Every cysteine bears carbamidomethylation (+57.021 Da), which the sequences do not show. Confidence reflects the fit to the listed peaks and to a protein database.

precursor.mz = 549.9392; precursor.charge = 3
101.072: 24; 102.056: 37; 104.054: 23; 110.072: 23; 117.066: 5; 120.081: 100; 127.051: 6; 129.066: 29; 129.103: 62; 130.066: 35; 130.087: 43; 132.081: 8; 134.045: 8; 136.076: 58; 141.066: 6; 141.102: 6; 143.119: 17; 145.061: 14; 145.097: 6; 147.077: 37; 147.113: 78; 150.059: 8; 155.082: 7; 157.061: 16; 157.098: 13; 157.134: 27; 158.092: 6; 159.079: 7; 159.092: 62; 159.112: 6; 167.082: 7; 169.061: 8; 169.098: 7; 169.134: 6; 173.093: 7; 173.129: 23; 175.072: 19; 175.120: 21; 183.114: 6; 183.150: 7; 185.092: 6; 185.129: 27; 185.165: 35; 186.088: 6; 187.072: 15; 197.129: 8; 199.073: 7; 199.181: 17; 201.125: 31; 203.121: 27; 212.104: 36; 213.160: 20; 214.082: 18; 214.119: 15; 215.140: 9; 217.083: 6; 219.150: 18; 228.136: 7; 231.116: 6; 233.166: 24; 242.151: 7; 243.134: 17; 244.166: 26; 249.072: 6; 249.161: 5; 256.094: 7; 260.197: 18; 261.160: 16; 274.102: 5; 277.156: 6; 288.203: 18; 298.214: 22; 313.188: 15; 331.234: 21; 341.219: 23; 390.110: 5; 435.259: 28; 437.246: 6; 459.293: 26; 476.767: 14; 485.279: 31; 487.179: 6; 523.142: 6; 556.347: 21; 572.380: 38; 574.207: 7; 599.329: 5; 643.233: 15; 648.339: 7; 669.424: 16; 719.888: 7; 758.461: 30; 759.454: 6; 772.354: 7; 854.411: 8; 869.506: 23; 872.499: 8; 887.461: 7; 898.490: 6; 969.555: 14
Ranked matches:
1) SSGSEGSSPNWLQALK	0.99
Formula: C70H110N20O26
Intensity explained: 36%
Cleavages seen: 9 of 15
Species: Homo sapiens
Measured neutral mass: 1646.796 Da
Order taken from the database: G3-S8
Interpreted peaks: y1 = 147.113, y2 = 260.197, y3 = 331.234, y4 = 459.293, y5 = 572.380, y6 = 758.461, y7 = 872.499, y8 = 969.555, y8²⁺ = 485.279, b2 = 175.072, y1-H2O = 129.103, y1-NH3 = 130.087, y8-NH3²⁺ = 476.767, b2-H2O = 157.061, b3-H2O = 214.082, b6-H2O = 487.179, b7-H2O = 574.207, a2 = 147.077, int. GSE-H2O = 256.094, int. GSE = 274.102, int. LQA = 313.188, imm Q = 101.072, imm E = 102.056, imm W = 159.092

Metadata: Biological source: Homo sapiens. Sample conditions: material: cell line; strain: IGROV1. Proteins were subjected to digestion with trypsin. Fragmentation was carried out by HCD.